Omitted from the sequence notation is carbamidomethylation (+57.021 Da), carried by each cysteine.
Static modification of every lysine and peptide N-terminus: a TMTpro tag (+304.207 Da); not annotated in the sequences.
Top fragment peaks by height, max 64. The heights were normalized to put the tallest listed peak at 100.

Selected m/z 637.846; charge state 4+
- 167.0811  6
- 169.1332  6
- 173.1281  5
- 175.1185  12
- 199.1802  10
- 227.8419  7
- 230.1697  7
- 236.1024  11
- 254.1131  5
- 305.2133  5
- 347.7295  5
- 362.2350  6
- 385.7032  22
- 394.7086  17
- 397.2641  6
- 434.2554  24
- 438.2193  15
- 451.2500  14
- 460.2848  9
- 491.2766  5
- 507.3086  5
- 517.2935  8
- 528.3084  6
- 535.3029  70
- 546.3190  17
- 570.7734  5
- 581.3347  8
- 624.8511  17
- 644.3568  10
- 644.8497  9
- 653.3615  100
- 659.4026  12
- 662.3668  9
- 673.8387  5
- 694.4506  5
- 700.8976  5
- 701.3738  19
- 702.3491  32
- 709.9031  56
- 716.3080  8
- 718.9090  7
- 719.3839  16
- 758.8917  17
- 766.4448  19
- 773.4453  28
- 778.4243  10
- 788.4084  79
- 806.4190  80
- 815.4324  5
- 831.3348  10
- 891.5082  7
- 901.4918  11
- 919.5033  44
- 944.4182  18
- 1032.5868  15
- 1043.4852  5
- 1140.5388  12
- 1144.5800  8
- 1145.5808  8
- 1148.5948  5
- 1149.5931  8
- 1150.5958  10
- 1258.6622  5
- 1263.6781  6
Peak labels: 653.3615 [y10-H3PO4(2+)] | 806.4190 [b5] | 788.4084 [b5-H2O] | 535.3029 [b2] | 709.9031 [y11-H3PO4(2+)] | 919.5033 [b6] | 702.3491 [y10(2+)] | 434.2554 [b1] | 701.3738 [b4-H2O] | 766.4448 [y12-H3PO4(2+)] | 758.8917 [y11(2+)] | 624.8511 [y9-H3PO4(2+)] | 719.3839 [b4] | 1032.5868 [b7] | 175.1185 [y1] | 901.4918 [b6-H2O] | 778.4243 [a5] | 460.2848 [y6-H3PO4(2+)] | 581.3347 [y8-H3PO4(2+)] | 517.2935 [b2-H2O] | 891.5082 [a6] | 397.2641 [y4(2+)] | 305.2133 [intact tag] | 673.8387 [y9(2+)] | 815.4324 [y12(2+)] | 347.7295 [y3(2+)] | 694.4506 [y3] | 507.3086 [a2]
ID: ETPSSILLGSNQGS(ph)VSKR
Reliability: very strong
Modified residues: phosphorylation on S14
Calculated monoisotopic mass: 2547.3555 Da
Bonds covered: 11 of 17
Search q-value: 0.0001
Residues the ladder does not order: P3-S4, S10-S14, S16-K17

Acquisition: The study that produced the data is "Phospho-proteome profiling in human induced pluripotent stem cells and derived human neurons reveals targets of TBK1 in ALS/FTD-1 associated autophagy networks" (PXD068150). The sample is from Homo sapiens. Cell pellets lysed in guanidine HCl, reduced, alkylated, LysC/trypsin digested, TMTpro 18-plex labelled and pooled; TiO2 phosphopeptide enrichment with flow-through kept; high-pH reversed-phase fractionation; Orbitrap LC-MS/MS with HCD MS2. Experimental condition: method: TMTpro 18-plex, Orbitrap HCD MS2. Protease for the digest: trypsin. Fragmentation method: HCD.